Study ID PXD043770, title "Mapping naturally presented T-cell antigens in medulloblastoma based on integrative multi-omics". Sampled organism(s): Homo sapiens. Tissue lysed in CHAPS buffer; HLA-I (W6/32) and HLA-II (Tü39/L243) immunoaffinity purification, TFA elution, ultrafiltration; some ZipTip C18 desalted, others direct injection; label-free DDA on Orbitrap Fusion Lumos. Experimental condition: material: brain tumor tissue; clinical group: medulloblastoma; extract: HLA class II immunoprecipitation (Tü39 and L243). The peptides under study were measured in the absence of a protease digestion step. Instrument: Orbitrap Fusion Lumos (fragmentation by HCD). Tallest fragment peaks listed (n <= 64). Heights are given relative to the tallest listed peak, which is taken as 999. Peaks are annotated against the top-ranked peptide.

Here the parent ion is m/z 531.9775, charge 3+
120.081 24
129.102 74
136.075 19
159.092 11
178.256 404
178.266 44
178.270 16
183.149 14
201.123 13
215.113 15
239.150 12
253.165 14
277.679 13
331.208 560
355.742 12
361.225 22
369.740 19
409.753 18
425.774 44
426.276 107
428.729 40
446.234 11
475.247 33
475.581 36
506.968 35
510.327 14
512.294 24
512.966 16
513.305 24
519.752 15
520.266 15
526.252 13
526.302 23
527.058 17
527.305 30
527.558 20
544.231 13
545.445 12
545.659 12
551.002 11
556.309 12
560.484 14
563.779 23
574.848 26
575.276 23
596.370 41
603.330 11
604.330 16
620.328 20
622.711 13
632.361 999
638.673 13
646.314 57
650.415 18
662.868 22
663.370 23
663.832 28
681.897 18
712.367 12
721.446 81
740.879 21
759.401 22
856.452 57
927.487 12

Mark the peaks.
331.208 y3 +VRG, 446.234 y4 +D, 575.276 y5 +E, 646.314 y6 +A, 759.401 y7 +L, 856.452 y8 +P, 428.729 y8^2, 927.487 y9 +A, 662.868 y12^2 +QRL, 277.679 b4^2, 369.740 b6^2 +LA, 510.327 b9^2 +PLA, 574.848 b10^2 +E, 632.361 b11^2 +D, 681.897 b12^2 +V, 215.113 y2-NH3, 253.165 b2-NH3, 721.446 b6-NH3, 361.225 b6-NH3^2, 409.753 b7-NH3^2, 526.302 p-NH3^3, 526.252 PLAED internal, 663.370 y12^2 isotope

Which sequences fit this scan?
LRQRLAPLAEDVRG, 99%

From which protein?
Apolipoprotein A-IV (APOA4, P06727), residues 263 to 276.

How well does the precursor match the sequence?
The theoretical m/z is 531.9776, which gives an error of -0.3 ppm.

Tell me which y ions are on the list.
y3, y4, y5, y6, y7, y8, y9 and y12.

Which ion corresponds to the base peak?
mz=632.361; ion=b11^2; description=the first 11 residues (LRQRLAPLAED), charge 2+